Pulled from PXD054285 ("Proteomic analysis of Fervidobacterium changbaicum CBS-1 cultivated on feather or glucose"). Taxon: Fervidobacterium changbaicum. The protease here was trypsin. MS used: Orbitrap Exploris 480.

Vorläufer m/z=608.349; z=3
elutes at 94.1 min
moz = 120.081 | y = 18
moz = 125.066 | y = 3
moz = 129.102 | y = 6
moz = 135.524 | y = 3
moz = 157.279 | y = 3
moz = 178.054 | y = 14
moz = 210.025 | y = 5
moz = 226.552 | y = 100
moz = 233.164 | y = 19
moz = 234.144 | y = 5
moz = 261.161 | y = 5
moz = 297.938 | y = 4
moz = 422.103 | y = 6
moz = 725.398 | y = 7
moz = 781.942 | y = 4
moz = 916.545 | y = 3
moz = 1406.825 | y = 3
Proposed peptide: FIIDGFTLDKLNIVSK
How sure: 90%
Share of listed intensity explained: 32% | Observed mass: 1822.025 Da
What each peak is: 234.14 = y2, 916.55 = y8, 725.40 = y13^2, 781.94 = y14^2, 261.16 = b2, 129.10 = y1-18, 233.16 = a2, 120.08 = imm. F